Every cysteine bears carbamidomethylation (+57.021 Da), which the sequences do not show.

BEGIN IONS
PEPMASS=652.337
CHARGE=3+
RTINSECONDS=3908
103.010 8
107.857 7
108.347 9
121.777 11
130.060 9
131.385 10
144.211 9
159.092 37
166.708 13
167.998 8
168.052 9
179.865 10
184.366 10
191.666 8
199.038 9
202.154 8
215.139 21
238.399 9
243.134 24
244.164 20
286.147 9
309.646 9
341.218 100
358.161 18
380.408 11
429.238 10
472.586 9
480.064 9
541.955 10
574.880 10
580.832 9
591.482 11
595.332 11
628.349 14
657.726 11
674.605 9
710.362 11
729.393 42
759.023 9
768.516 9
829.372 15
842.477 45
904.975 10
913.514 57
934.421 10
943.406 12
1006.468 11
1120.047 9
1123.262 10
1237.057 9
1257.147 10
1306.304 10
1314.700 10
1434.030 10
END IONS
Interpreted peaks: y2 +PK (244.16), y3 +P (341.22), y5 +WT (628.35), y6 +T (729.39), y7 +L (842.48), y8 +A (913.51), b2 +IE (243.13), b3 +D (358.16), b7 (829.37), a2 (215.14), imm. W (159.09)
Peptide matches: {"IEDVWGENVALTWTPPK": "99%"}
Formula: C91H135N21O27 | Bond coverage: 9 of 16 | Protein: Myosin-binding protein C, slow-type (MYBPC1, Q00872) | Observed mass: 1953.989 Da | Residues the ladder does not order: I1-E2, V4-E7, N8-V9, W13-T14, P16-K17

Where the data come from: Organism of origin: Homo sapiens. Sample details: clinical group: histologically normal; time: adult; material: esophagus; extract: basic reversed-phase peptide fractionation; method: basic reversed-phase fractionation, LTQ Orbitrap Velos; fraction: 15. The protease used was trypsin. Fragmented using HCD.